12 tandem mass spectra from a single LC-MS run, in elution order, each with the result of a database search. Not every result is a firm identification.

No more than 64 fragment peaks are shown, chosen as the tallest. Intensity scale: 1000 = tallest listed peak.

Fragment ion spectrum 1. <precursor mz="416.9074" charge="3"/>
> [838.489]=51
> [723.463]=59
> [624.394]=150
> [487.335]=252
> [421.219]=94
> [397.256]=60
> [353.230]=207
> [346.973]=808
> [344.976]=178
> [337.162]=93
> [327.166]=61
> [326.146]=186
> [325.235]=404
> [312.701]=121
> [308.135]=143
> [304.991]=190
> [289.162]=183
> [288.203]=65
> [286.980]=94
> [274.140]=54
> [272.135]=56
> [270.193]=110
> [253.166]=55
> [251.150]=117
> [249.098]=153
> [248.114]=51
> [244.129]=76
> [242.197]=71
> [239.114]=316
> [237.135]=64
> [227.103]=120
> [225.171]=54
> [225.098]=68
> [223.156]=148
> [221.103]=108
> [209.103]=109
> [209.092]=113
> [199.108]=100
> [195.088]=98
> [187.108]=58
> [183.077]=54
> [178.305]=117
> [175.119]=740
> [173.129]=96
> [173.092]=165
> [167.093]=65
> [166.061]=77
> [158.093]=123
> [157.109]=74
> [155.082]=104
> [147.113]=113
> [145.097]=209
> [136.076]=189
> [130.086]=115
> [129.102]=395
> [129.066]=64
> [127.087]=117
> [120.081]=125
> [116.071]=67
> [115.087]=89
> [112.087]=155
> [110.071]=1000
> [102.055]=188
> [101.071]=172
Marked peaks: Imm-Q at 101.071 | Imm-H at 110.071 | y1-H2O at 129.102 | y1-NH3 at 130.086 | y1 at 147.113 | b2-H2O at 221.103 | b2 at 239.114 | b3-H2O at 308.135 | b3 at 326.146 | int AQH at 337.162 | y3 at 397.256 | b4-H2O at 421.219
Best match: THSLLTAQHIK (55%) / none of these (45%)

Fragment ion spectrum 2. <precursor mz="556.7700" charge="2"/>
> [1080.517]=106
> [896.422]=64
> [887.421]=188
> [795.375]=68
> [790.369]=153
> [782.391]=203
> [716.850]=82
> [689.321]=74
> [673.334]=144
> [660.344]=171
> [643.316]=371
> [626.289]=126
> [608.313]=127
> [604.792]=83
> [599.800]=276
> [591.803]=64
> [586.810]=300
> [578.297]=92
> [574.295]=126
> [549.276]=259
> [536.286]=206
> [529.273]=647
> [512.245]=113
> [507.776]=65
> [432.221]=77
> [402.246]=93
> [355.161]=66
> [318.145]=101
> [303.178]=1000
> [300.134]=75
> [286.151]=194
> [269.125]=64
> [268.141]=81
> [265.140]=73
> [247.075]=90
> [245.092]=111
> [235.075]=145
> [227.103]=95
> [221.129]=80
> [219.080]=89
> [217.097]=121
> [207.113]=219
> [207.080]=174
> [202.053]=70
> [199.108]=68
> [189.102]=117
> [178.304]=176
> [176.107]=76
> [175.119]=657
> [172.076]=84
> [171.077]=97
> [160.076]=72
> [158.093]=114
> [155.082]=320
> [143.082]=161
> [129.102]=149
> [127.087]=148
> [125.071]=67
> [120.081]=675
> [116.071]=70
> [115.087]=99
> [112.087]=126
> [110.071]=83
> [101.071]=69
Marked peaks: a2 at 101.071 | Imm-R-NH3 at 112.087 | y1-NH3 at 158.093 | y1 at 175.119 | y3 at 402.246 | y5 at 574.295 | y6 at 689.321 | y7 at 790.369 | y8 at 887.421
Best match: GAPPTDGDINR (90%)
Theoretical neutral mass: 1111.5258 Da

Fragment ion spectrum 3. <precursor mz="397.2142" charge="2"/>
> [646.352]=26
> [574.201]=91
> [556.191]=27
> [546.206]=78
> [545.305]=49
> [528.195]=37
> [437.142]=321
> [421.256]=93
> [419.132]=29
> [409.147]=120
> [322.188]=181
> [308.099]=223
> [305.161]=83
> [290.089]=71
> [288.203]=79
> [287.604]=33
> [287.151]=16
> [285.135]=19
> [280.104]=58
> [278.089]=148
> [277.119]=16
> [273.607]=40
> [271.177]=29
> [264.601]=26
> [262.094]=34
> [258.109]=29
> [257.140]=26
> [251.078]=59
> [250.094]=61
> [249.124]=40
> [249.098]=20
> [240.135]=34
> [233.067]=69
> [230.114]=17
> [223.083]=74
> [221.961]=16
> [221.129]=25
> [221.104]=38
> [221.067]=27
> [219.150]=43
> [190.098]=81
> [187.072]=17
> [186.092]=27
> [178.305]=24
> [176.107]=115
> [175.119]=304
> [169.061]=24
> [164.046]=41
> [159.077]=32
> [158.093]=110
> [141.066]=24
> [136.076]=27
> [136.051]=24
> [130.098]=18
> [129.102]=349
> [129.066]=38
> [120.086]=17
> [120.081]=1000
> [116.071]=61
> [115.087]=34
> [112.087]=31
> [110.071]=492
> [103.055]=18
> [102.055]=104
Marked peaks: Imm-E at 102.055 | Imm-R-NH3 at 112.087 | Imm-F at 120.081 | y1-NH3 at 158.093 | y1 at 175.119 | a2 at 221.129 | int TGA at 230.114 | b2 at 249.124 | int GAE at 258.109 | y2-NH3 at 271.177 | y2 at 288.203 | y5 at 545.305 | y6 at 646.352
Best match: FTGAEIR (35%) / none of these (65%)

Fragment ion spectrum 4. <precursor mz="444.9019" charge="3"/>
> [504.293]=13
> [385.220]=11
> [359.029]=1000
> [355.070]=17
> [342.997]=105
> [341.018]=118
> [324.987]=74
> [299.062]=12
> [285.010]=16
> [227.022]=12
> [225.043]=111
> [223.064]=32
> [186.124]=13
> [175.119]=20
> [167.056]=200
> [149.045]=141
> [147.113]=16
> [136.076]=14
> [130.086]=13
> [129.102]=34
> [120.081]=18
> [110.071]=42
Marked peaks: b2-NH3^2 at 120.081 | y1-H2O at 129.102 | y1-NH3 at 130.086 | y1 at 147.113 | b3 at 385.220
Best match: VREFLPQDSNK (55%) / none of these (45%)

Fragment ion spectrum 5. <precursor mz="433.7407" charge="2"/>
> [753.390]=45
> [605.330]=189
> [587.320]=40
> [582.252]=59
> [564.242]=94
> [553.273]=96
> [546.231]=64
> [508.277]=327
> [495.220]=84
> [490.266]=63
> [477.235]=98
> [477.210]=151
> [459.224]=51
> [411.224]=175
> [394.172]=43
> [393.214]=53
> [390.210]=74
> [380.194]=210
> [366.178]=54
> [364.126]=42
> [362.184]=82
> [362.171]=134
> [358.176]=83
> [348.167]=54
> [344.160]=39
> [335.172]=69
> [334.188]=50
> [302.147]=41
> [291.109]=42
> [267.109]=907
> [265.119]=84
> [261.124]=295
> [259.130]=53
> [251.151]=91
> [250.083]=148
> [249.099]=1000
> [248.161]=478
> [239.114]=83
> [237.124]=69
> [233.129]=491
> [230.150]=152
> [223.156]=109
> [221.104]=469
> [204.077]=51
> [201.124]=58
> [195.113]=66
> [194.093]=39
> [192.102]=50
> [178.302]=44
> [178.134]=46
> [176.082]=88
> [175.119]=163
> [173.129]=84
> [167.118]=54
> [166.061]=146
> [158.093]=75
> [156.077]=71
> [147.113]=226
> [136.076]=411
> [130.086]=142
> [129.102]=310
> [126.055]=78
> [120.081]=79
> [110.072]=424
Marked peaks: Imm-Y at 136.076 | y1-NH3 at 158.093 | a2 at 173.129 | y1 at 175.119 | b2 at 201.124 | y3-NH3 at 302.147 | y4 at 390.210 | y5 at 553.273 | y7 at 753.390
Best match: LSLYASGR (85%) / none of these (15%)
Theoretical neutral mass: 865.4658 Da
Probably co-isolated: EHIDSLPPYTK, charge 3, m/z 433.89; its peaks: y1 at 147.113 | y2 at 248.161 | b2 at 267.109 | b3 at 380.194 | y3 at 411.224 | b4 at 495.220 | y4 at 508.277 | b5 at 582.252 | y5 at 605.330

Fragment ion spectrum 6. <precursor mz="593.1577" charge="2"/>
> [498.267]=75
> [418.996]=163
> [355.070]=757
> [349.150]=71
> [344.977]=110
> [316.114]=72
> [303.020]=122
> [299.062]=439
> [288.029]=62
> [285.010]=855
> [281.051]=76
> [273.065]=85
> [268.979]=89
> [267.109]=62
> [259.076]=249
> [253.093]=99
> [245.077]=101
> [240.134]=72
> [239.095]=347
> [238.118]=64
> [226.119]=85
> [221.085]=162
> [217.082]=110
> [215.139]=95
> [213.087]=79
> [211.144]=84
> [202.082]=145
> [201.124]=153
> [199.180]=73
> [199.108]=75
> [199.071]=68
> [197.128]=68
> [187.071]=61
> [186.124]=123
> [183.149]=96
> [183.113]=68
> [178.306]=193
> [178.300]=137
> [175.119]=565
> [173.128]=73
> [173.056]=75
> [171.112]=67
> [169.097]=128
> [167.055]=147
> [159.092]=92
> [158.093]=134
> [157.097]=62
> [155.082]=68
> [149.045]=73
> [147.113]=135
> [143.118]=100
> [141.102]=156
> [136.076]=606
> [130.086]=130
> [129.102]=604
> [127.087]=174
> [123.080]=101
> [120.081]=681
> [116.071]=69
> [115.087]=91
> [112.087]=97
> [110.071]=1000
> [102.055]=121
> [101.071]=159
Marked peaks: -
Best match: unassigned

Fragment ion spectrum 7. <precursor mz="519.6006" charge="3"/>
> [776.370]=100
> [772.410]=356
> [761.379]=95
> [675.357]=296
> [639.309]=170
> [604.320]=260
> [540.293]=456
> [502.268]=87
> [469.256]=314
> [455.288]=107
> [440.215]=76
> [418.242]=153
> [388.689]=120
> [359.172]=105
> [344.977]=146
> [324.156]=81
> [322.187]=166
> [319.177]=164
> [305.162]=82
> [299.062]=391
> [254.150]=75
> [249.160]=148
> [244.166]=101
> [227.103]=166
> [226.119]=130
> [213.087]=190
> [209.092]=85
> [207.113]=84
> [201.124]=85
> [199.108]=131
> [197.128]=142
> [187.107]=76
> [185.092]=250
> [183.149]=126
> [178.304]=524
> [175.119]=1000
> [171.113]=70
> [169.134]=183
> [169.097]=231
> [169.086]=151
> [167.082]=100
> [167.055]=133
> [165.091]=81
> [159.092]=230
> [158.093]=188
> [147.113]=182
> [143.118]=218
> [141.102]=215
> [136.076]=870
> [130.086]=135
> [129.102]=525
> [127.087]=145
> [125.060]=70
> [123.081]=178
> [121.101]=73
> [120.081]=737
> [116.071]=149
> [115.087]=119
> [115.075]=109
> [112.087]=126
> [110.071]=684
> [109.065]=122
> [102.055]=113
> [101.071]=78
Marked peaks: Imm-E at 102.055 | Imm-R-NH3 at 112.087 | Imm-F at 120.081 | y1-NH3 at 158.093 | Imm-W at 159.092 | y1 at 175.119 | int PEP at 324.156 | y4 at 418.242 | y5 at 604.320 | y6 at 675.357 | y7 at 772.410
Best match: FKDPEPAPAWSGVR (90%)
Theoretical neutral mass: 1555.7783 Da

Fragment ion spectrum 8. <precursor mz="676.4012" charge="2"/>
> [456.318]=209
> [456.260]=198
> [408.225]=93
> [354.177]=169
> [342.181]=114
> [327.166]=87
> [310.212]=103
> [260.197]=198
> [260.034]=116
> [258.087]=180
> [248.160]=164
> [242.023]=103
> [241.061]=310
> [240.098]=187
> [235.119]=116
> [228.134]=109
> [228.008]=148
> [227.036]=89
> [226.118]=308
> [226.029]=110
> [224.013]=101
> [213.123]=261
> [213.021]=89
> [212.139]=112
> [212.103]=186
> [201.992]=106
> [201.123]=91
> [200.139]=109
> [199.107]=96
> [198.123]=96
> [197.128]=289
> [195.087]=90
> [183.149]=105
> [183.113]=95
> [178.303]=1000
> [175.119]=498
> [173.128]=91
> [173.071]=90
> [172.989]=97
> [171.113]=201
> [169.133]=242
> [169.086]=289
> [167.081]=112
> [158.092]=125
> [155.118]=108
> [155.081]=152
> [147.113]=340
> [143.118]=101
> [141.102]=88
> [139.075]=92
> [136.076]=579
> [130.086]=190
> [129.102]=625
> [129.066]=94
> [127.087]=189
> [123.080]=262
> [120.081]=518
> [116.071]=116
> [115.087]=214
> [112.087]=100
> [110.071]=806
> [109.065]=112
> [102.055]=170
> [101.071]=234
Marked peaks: Imm-Q at 101.071 | y1-H2O at 129.102 | y1-NH3 at 130.086 | y1 at 147.113 | a2 at 171.113 | b2 at 199.107 | y2 at 260.197 | b3 at 327.166 | y4 at 456.318
Best match: TPQQVLAGTPVIK (40%) / none of these (60%)

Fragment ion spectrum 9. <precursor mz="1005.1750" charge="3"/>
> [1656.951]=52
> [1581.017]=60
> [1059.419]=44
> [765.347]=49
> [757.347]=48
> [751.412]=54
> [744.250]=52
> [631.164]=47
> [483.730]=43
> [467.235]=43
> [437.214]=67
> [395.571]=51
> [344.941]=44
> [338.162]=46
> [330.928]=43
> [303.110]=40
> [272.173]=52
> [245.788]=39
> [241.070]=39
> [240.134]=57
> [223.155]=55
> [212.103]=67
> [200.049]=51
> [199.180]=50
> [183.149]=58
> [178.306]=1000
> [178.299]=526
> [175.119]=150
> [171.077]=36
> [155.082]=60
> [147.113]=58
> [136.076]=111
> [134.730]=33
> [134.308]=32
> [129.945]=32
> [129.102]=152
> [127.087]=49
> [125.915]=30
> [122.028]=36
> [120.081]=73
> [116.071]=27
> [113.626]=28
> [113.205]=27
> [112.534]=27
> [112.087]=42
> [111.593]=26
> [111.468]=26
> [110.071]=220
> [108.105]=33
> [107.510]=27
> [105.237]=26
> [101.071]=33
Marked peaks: -
Best match: no peptide assigned

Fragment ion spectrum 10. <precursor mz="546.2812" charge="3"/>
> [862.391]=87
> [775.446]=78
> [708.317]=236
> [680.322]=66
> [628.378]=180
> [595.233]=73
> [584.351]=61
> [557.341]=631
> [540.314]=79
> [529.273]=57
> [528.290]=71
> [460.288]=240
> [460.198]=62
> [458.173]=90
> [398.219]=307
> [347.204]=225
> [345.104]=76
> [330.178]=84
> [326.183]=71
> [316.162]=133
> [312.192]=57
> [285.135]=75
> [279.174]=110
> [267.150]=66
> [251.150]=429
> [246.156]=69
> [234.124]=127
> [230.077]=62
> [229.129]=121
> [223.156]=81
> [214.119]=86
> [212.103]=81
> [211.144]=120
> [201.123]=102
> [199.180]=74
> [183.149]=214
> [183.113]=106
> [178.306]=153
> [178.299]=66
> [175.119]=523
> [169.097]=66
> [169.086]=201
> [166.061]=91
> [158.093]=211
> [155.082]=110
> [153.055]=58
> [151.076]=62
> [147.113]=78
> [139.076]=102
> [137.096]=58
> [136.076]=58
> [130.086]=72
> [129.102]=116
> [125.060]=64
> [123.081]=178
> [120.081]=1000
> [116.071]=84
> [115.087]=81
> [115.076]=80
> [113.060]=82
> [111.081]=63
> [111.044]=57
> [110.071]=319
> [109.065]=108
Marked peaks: -
Best match: not identified

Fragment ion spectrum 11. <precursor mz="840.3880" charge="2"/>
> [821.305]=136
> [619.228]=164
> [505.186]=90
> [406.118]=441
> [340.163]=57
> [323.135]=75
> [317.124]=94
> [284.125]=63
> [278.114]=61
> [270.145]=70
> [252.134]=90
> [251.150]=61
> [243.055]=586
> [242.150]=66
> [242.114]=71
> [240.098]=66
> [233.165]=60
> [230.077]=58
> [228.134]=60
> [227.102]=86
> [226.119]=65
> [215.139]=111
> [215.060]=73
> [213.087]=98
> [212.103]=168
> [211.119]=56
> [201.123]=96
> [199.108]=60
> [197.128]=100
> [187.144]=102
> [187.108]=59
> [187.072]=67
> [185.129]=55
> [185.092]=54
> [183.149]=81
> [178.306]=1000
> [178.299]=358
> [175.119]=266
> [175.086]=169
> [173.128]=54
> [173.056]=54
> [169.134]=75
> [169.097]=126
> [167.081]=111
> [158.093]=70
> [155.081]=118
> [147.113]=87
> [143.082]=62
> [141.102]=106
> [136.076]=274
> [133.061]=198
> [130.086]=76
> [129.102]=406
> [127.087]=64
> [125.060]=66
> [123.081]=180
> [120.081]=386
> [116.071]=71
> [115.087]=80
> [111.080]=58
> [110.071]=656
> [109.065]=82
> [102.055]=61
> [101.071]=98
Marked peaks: -
Best match: unknown

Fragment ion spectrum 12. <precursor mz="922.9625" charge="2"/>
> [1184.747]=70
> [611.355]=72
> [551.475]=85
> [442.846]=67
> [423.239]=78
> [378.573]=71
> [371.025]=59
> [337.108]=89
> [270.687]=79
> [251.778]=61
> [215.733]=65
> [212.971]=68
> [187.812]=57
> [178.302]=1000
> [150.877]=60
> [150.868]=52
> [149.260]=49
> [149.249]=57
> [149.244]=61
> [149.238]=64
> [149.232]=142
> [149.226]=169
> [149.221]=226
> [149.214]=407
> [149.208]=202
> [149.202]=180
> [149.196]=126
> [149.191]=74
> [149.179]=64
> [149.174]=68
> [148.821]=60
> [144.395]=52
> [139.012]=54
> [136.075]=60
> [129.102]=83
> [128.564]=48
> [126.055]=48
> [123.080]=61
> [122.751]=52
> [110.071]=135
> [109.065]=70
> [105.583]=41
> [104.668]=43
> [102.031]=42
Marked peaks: -
Best match: unidentified

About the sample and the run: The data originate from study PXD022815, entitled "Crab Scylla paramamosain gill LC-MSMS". Material from Scylla paramamosain was analysed. The protease used was trypsin. Spectra from Orbitrap Fusion Lumos, fragmentation method HCD.